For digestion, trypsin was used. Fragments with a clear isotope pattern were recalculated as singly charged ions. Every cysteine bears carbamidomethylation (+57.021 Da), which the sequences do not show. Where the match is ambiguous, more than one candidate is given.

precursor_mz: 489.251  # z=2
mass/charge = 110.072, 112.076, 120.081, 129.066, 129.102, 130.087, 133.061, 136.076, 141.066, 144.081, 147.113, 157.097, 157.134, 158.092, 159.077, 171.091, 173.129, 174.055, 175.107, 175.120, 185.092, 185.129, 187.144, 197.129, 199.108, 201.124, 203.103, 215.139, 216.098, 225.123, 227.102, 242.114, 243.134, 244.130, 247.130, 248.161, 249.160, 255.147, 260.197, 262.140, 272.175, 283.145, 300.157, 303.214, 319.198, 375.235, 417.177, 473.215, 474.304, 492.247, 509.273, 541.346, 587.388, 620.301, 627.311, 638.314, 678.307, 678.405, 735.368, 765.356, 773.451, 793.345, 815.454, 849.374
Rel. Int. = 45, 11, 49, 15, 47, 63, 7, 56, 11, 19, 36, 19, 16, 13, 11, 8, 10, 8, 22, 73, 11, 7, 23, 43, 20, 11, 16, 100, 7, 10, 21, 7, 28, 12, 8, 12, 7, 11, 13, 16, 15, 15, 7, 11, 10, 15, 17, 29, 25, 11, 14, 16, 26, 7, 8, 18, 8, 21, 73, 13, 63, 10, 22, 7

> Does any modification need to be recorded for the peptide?
Yes, oxidation to kynurenine on W5.

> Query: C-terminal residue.
K (lysine).

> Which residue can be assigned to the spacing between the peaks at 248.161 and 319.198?
Between the peaks lies a gap of 71.037, matching alanine (A), for which the residue mass is 71.037.

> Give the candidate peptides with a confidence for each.
- ELPEW[Trp->Kynurenin]ATK (confidence 0.90)

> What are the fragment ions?
129.102 [y1-H2O] | 130.087 [y1-NH3] | 147.113 [y1] | 215.139 [a2] | 225.123 [b2-H2O] | 243.134 [b2] | 248.161 [y2] | 319.198 [y3] | 417.177 [int(PEW[Trp->Kynurenin])] | 492.247 [y4-NH3] | 509.273 [y4] | 620.301 [y5-H2O] | 638.314 [y5] | 735.368 [y6]

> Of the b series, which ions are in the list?
b2.

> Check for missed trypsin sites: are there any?
No missed cleavages.

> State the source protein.
ATP-citrate synthase (LOC118278502, A0A9R0F5G6, Spodoptera frugiperda), residues 876 to 883; the same sequence is also encoded elsewhere (other genes: 1).

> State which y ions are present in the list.
y1, y2, y3, y4, y5 and y6.